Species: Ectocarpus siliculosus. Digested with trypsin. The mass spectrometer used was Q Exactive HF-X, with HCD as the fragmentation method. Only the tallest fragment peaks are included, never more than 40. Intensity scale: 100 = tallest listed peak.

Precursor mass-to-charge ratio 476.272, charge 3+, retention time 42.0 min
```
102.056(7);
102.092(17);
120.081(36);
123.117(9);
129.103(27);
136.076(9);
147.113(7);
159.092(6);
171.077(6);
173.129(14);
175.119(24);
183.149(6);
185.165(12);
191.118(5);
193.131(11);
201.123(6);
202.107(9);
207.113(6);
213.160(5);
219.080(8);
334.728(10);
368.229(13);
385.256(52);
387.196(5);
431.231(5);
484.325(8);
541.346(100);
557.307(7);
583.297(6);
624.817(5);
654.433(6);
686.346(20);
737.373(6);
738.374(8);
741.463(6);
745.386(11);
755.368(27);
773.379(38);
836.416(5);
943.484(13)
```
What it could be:
* IRETGESIGVPIR, probability 99%
Molecular formula: C61H107N19O20
Matched intensity: 64%
Bonds covered: 7 of 12
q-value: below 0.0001
Source protein: ATP-citrate synthase (Esi_0175_0014, D7FN48)
Protein positions: 398-410
Assignments: 541.346 is y5; 385.256 is y3; 773.379 is b7; 755.368 is b7-H2O; 175.119 is y1; 686.346 is b6; 173.129 is int SI-CO; 368.229 is y3-NH3; 943.484 is b9; 193.131 is y3²⁺; 745.386 is a7; 484.325 is y4; 557.307 is b5; 102.056 is E immonium; 654.433 is y6; 201.123 is int SI; 741.463 is y7; 191.118 is b3-H2O²⁺; 387.196 is b7²⁺